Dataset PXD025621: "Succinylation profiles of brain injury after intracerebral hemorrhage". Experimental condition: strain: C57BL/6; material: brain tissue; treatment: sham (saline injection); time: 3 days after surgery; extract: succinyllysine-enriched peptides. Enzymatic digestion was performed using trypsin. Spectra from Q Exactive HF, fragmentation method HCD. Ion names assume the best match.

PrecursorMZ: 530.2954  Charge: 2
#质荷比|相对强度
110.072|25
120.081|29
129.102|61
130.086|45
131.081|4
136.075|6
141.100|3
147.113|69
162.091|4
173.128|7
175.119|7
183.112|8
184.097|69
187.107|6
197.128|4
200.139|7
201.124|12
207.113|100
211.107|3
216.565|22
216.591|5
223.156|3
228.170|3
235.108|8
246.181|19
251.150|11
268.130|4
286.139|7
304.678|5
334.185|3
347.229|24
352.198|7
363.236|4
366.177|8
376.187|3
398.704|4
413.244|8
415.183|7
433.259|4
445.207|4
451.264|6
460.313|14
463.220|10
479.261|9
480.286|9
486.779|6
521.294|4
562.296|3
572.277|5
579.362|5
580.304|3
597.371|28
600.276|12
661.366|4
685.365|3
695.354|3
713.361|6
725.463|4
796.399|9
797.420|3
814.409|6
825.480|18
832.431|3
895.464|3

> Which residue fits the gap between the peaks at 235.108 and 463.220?
gap=228.112; residue=lysine (K) with succinylation; residue mass=228.111

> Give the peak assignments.
147.11: y(1) +K | 246.18: y(2) +V | 347.23: y(3) +T | 460.31: y(4) +L | 597.37: y(5) +H | 825.48: y(6) +K(succ) | 413.24: y(6)²⁺ | 486.78: y(7)²⁺ +F | 235.11: b(2) +SF | 463.22: b(3) +K(succ) | 600.28: b(4) +H | 713.36: b(5) +L | 814.41: b(6) +T | 129.10: y(1)-H2O | 130.09: y(1)-NH3 | 228.17: y(2)-H2O | 579.36: y(5)-H2O | 445.21: b(3)-H2O | 695.35: b(5)-H2O | 796.40: b(6)-H2O | 398.70: b(6)-H2O²⁺ | 895.46: b(7)-H2O | 207.11: a(2) | 685.37: a(5) | 521.29: precursor-H2O²⁺ | 173.13: int(TV-CO) | 183.11: int(TV-H2O) | 201.12: int(TV) | 223.16: int(HL-CO) | 251.15: int(HL) | 334.19: int(HLT-H2O) | 352.20: int(HLT) | 366.18: int(K(succ)H) | 376.19: int(FK(succ)) | 451.26: int(HLTV) | 479.26: int(K(succ)HL) | 580.30: int(K(succ)HLT) | 110.07: imm(H) | 120.08: imm(F)

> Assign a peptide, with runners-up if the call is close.
1. SFK(succ)HLTVK | probable

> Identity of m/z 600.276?
m/z 600.276 is identified as b(4), representing the first 4 residues (SFKH), charge 1+.

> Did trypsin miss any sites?
None.

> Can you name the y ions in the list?
y1, y2, y3, y4, y5, y6 and y7.